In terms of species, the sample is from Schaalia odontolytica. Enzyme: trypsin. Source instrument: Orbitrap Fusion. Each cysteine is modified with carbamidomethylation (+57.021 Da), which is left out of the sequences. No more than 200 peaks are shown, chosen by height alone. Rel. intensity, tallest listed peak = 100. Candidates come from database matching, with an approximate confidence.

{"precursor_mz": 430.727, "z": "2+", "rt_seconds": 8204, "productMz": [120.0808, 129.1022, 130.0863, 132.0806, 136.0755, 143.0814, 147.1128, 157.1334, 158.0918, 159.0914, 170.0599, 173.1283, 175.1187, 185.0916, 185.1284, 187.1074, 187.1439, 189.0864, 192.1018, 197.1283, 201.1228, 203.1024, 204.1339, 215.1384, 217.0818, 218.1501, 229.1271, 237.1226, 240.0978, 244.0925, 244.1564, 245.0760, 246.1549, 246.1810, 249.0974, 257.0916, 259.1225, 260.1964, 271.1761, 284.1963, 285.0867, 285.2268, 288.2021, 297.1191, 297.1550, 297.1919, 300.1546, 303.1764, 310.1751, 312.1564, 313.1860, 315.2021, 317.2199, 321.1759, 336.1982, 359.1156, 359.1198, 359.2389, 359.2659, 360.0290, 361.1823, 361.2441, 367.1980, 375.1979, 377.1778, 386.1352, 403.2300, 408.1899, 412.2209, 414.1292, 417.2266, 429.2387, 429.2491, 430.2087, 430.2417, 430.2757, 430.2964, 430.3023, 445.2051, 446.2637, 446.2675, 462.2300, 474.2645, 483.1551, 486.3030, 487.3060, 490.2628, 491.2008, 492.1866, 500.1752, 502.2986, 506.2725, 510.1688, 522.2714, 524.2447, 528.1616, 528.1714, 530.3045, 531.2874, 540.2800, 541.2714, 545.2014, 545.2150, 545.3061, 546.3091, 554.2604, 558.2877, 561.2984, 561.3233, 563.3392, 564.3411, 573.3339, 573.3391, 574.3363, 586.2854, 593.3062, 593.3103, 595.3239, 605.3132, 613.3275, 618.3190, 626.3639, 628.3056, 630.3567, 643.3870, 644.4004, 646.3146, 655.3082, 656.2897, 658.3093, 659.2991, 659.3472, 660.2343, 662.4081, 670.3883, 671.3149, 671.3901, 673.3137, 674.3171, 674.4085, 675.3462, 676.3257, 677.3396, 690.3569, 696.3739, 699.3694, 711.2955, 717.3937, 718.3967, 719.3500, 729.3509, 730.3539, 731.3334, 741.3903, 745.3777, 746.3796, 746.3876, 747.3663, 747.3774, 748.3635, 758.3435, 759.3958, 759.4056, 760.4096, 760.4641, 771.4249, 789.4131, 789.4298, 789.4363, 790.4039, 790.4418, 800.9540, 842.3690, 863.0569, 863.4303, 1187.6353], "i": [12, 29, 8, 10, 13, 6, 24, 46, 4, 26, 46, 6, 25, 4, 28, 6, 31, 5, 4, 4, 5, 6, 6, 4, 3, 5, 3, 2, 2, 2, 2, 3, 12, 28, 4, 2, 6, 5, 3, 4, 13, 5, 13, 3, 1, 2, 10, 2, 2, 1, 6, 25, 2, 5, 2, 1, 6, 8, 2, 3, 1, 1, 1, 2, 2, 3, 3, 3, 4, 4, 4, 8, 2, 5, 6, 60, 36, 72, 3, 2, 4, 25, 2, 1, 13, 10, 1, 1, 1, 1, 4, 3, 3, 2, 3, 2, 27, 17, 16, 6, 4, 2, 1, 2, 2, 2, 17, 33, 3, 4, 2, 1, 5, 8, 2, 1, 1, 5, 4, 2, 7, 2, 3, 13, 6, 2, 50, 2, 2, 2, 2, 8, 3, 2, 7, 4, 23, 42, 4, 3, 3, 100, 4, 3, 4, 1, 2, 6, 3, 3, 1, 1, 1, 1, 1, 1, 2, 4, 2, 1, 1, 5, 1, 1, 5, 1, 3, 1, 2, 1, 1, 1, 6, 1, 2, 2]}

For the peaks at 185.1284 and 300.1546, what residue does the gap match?
The step is 115.0262; aspartate (D) has residue mass 115.0269 and matches it.

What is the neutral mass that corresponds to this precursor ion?
859.439 Da, i.e. (m/z − 1.00728) × 2.

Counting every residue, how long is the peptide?
It contains 8 residues.

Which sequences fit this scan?
ALDVSEAR
P(correct): 98%
Alternatives: none in contention

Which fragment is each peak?
157.13 (a2); 158.09 (y1-NH3); 175.12 (y1); 185.13 (b2); 229.13 (y2-NH3); 246.15 (y2); 300.15 (b3); 375.20 (y3); 445.21 (y4-NH3); 462.23 (y4); 561.30 (y5); 658.31 (y6-H2O); 659.30 (y6-NH3); 676.33 (y6); 789.41 (y7)

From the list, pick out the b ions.
b2 and b3.

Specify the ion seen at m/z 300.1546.
The ion observed at m/z 300.1546 is b3. It represents the first 3 residues (ALD), charge 1+.